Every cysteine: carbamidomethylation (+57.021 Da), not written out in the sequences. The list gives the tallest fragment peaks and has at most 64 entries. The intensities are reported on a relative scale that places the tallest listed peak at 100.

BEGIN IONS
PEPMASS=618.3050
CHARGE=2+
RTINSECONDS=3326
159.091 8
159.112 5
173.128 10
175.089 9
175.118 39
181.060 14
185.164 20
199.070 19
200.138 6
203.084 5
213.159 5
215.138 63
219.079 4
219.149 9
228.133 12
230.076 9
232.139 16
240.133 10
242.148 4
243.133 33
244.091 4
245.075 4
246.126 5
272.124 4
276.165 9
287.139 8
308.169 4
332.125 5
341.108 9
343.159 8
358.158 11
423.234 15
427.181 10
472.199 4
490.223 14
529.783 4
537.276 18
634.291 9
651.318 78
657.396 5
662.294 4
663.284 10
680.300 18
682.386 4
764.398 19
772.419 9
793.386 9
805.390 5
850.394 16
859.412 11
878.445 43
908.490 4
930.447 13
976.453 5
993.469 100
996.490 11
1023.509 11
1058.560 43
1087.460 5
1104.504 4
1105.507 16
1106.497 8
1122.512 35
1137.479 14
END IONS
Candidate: IEDNLNNFTR (prob. 0.50) or IEDNINNFTR (prob. 0.50)
The I/L forms fit the peaks equally well.
Peaks accounted for, taking the likeliest candidate: y1 175.118, y2 276.165, y3 423.234, y4 537.276, y5 651.318, y6 764.398, y7 878.445, y8 993.469, y9 1122.512, b2 243.133, b3 358.158, b4 472.199, y5-NH3 634.291, y9-H2O 1104.504, a2 215.138, int. NL-CO 200.138, int. NL 228.133, int. DN 230.076, int. ED 245.075, int. DNL 343.159

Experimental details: Taxonomy: Nitrospira marina Nb-295. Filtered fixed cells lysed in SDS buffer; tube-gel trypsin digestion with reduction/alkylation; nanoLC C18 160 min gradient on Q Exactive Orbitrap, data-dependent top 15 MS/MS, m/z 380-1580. Sample details: strain: Nb-295; material: cells. The digest was prepared with trypsin. Spectra were acquired on Q Exactive.